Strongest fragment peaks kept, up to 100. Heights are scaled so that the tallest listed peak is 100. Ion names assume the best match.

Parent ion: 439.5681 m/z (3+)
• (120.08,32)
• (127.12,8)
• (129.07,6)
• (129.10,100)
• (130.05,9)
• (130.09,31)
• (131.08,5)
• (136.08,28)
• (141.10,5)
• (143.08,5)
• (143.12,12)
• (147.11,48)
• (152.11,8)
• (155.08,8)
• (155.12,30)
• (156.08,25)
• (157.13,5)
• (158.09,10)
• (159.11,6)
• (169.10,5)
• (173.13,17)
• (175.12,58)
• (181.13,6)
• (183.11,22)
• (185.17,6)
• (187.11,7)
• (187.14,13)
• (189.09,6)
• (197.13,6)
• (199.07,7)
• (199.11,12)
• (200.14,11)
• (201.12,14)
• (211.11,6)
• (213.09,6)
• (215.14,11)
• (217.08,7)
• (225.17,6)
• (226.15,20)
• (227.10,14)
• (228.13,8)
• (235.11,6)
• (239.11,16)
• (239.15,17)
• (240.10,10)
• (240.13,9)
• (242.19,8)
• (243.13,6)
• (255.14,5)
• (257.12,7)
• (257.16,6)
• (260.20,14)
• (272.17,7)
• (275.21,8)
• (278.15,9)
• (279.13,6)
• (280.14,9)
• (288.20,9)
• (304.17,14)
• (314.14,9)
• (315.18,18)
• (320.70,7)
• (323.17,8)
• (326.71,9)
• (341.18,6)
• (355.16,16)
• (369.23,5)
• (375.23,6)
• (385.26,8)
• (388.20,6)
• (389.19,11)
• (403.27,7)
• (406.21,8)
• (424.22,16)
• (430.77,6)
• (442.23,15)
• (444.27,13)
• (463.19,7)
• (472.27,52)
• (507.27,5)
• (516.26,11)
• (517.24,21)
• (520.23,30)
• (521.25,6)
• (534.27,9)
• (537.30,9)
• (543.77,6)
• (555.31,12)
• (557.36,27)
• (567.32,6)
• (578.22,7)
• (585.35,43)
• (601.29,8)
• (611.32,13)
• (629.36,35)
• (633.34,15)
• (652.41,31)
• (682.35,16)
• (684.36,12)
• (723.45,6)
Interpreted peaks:
y1 147.11
y2 278.15
y3 406.21
y4 534.27
y5 633.34
b2 226.15
b3 341.18
b4 442.23
b5 555.31
b6 684.36
y1-H2O 129.10
y1-NH3 130.09
y3-H2O 388.20
y3-NH3 389.19
y4-H2O 516.26
y4-NH3 517.24
b3-H2O 323.17
b4-H2O 424.22
b5-H2O 537.30
Candidate peptides:
* KPDTIEVQQMK (firm)
Modified residues: none; Chemical formula: C56H97N15O19S; Intensity explained: 26%; Observed mass: 1315.682 Da; Order not fixed by the main ion series: K1-P2

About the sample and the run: Organism: Mus musculus. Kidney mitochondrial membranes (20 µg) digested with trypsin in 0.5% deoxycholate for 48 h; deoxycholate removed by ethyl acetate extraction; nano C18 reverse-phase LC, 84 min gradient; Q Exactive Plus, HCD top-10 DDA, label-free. The sample: material: kidney mitochondrial membranes; genotype: Ndufs4 knockout (-/-); health: Leigh syndrome model; time: age 4-5 weeks. The enzyme used for digestion was trypsin. Fragmentation method: HCD.